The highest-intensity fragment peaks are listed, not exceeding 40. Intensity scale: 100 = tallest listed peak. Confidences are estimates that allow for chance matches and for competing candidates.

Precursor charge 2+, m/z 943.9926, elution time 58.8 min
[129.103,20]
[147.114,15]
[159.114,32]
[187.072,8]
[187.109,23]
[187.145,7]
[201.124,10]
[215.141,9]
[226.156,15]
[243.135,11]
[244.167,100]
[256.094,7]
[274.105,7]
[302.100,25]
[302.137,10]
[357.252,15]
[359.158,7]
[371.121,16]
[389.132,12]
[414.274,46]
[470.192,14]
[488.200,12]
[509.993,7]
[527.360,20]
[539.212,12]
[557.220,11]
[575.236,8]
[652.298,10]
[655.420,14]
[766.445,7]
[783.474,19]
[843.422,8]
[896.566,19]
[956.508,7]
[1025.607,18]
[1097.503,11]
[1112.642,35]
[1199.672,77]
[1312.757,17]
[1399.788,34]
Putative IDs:
* SVDGESLSSELQQLGLPK	99%
Modified residues: none | Elemental formula: C80H135N21O31 | Monoisotopic mass: 1885.9633 Da | Mass error: +3.9 ppm | Intensity explained: 90% | Protein match: COMM domain-containing protein 4 (COMMD4, Q9H0A8) | Protein positions: 83-100 | Order not fixed by the main ion series: S1-V2
Interpreted peaks:
* 129.103 = y1-H2O+
* 147.114 = y1+
* 159.114 = a2+
* 187.072 = int(GE)
* 187.109 = b2+
* 201.124 = int(SL)
* 215.141 = int(EL-CO)
* 226.156 = y2-H2O+
* 243.135 = int(EL)
* 244.167 = y2+
* 256.094 = int(GES-H2O)
* 274.105 = int(GES)
* 302.100 = int(DGE)
* 302.137 = b3+
* 357.252 = y3+
* 359.158 = b4+
* 389.132 = int(DGES)
* 414.274 = y4+
* 470.192 = b5-H2O+
* 488.200 = b5+
* 527.360 = y5+
* 557.220 = b6-H2O+
* 575.236 = b6+
* 655.420 = y6+
* 766.445 = y7-NH3+
* 783.474 = y7+
* 896.566 = y8+
* 1025.607 = y9+
* 1112.642 = y10+
* 1199.672 = y11+
* 1312.757 = y12+
* 1399.788 = y13+

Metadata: Sample origin: Homo sapiens. Ions fragmented via HCD.